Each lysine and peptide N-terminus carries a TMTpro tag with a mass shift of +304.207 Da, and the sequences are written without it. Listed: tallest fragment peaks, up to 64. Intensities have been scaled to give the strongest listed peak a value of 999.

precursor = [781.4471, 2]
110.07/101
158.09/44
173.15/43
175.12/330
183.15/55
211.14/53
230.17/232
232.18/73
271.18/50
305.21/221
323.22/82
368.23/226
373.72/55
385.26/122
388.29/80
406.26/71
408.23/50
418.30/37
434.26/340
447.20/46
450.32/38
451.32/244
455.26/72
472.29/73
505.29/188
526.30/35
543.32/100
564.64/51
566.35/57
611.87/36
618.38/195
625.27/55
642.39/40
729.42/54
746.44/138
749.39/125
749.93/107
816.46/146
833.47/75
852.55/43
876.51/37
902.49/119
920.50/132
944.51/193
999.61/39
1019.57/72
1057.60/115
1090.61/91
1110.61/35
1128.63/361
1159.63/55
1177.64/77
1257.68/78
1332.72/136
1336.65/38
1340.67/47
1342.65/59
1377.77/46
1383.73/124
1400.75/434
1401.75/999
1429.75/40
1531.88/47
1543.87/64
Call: EALQSSVASPLR
Match probability: 99%
Not ruled out: -
PTMs: only the fixed ones; Formula: C61[13C]7H117N17[15N]2O22; Monoisotopic mass: 1560.8796 Da; Error: +0.0 ppm; Explained intensity: 51%; Cleavages seen: 10 of 11; Organism: Mus musculus; Neutral mass: 1560.880 Da; Order not shown by the fragments: P10-L11
Fragment assignments:
| m/z | ion |
|---|---|
| 175.12 | y1 |
| 385.26 | y3 |
| 472.29 | y4 |
| 543.32 | y5 |
| 642.39 | y6 |
| 729.42 | y7 |
| 816.46 | y8 |
| 944.51 | y9 |
| 1057.60 | y10 |
| 1128.63 | y11 |
| 434.26 | b1 |
| 505.29 | b2 |
| 618.38 | b3 |
| 746.44 | b4 |
| 833.47 | b5 |
| 920.50 | b6 |
| 1019.57 | b7 |
| 1090.61 | b8 |
| 1177.64 | b9 |
| 158.09 | y1-NH3 |
| 271.18 | y2-NH3 |
| 368.23 | y3-NH3 |
| 455.26 | y4-NH3 |
| 526.30 | y5-NH3 |
| 1110.61 | y11-H2O |
| 902.49 | b6-H2O |
| 1159.63 | b9-H2O |
| 406.26 | a1 |
| 183.15 | int(PL-CO) |
| 211.14 | int(PL) |
| 305.21 | tag ion |

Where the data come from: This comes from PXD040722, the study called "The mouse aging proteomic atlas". The sample was obtained from Mus musculus. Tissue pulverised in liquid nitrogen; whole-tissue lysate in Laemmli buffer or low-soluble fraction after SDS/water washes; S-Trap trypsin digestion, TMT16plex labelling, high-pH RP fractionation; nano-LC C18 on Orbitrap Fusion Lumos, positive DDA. Recorded for this sample: strain: C57BL/6J; genotype: wild type; mixed in run: ages 6, 15, 24 and 30 months. Peptides were produced with trypsin as the protease. The experiment used Orbitrap Fusion Lumos as its mass spectrometer.